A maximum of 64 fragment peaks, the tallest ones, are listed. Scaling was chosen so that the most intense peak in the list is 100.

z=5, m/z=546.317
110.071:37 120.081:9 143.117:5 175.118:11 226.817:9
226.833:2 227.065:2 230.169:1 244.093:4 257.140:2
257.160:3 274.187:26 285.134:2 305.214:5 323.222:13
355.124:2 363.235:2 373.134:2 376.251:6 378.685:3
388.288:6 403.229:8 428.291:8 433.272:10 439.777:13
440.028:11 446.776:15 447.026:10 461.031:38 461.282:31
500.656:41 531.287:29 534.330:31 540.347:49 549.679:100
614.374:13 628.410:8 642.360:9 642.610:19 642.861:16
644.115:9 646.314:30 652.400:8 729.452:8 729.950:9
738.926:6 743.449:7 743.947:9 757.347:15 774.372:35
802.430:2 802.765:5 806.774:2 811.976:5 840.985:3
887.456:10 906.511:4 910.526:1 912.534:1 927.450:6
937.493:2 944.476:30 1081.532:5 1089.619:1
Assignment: [TMTpro]-ALRPLPDK[TMTpro]FHGLQDQEVR
Est. probability: 99%
PTMs: a TMTpro tag on the N-terminus and a TMTpro tag on K8
Elemental formula: C110[13C]14H201N31[15N]4O33
Backbone bonds with an ion: 14 of 17
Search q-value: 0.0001
Observed mass: 2726.549 Da
Peak labels: y1 at 175.118, y2 at 274.187, y3 at 403.229, y4 at 531.287, y5 at 646.314, y6 at 774.372, y7 at 887.456, y8 at 944.476, y9 at 1081.532, b1 at 376.251, b3++ at 323.222, b5++ at 428.291, b7++ at 534.330, b8+++ at 500.656, b9+++ at 549.679, b11+++ at 614.374, y2-NH3 at 257.160, y4-H2O++ at 257.140, y6-NH3 at 757.347, y6-H2O++ at 378.685, y8-NH3 at 927.450, b3-NH3 at 628.410, b4-NH3++ at 363.235, b11-NH3++ at 912.534, internal-QD at 244.093, internal-FH at 285.134, internal-DQE-H2O at 355.124, internal-DQE at 373.134, H immonium at 110.071, F immonium at 120.081, cleaved tag at 305.214

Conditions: Proteolysis was carried out with trypsin. These spectra were measured on Orbitrap Fusion Lumos.